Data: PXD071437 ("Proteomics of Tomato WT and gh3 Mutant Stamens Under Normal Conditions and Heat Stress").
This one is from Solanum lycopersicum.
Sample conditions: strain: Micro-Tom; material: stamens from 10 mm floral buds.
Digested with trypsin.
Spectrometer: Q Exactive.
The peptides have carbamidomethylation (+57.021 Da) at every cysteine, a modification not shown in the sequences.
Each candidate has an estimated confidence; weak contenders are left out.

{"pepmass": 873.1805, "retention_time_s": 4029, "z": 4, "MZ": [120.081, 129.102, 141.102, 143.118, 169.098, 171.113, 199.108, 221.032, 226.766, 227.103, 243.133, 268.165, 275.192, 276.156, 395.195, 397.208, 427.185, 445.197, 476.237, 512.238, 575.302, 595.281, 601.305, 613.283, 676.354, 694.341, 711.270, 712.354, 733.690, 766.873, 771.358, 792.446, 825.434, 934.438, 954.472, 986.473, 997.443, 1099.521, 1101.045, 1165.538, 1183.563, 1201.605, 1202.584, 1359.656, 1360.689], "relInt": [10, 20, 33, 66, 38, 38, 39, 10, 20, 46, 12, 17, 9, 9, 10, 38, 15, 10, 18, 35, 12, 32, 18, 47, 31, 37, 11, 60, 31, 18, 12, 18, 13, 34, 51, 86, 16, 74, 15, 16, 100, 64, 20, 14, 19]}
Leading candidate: AVPAVEDTVIEPAPEPEEEKSAPAVEETVAEEK
Confidence: very likely, 90%
Molecular formula: C151H241N35O59
Calculated mass: 3488.6934 Da
Precursor error: -0.1 ppm
Cleavages seen: 12 of 32
Protein match: Uncharacterized protein (LOC101250018, A0A3Q7HGQ3)
Location: 62-94
Precursor neutral mass: 3488.693 Da
Peaks accounted for:
* 276.156 = y2
* 476.237 = y4
* 575.302 = y5
* 676.354 = y6
* 934.438 = y8
* 1201.605 = y11
* 601.305 = y11^2
* 1359.656 = y13
* 986.473 = y18^2
* 1099.521 = y20^2
* 1183.563 = y22^2
* 171.113 = b2
* 268.165 = b3
* 129.102 = y1-18
* 1101.045 = b21-17^2
* 143.118 = a2
* 141.102 = PA-28 internal
* 169.098 = PA internal
* 199.108 = EP-28 internal
* 227.103 = EP internal
* 243.133 = IE internal
* 395.195 = EPAP internal
* 397.208 = PAVE internal
* 445.197 = VEDT internal
* 512.238 = PAVED internal
* 613.283 = PEEEK internal